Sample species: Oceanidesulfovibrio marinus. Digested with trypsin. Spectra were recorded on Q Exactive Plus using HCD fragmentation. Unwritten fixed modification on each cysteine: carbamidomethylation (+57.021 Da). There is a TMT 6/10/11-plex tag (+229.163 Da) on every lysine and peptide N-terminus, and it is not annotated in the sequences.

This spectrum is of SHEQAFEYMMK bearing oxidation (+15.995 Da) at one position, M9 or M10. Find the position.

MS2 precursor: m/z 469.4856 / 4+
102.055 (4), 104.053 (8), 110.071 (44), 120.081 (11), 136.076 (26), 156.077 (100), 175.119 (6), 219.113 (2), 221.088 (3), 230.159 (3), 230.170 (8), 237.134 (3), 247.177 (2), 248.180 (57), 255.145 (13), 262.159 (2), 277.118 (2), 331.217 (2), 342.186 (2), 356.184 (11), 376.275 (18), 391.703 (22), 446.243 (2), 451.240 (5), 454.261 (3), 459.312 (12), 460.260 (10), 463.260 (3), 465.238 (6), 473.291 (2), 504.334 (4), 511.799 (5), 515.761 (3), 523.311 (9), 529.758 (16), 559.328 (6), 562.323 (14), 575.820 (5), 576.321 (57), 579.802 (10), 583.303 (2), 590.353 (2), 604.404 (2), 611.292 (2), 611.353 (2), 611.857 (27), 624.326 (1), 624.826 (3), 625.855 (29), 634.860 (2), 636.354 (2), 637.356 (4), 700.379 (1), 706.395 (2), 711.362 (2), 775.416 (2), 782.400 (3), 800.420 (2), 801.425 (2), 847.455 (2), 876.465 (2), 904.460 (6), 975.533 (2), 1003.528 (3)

For y2(2+) at 262.159 and y2 at 523.311, M10 gives a match and placement on M9 gives none. The site is M10, that is, SHEQAFEYMM[+15.9949]K.

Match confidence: 99%
Explained peaks:
imm(H) 110.071
imm(Y) 136.076
b5(2+) 391.703
y1 376.275
b7(2+) 529.758
y2-CH4SO 459.312
imm(F) 120.081
b4(2+) 356.184
y2 523.311
imm(M) 104.053
tag ion 230.170
b6(2+) 465.238
imm(E) 102.055
y2-CH4SO(2+) 230.159
b2 454.261
b5 782.400
b8(2+) 611.292
y3-CH4SO 590.353
b3 583.303
b4 711.362
y2(2+) 262.159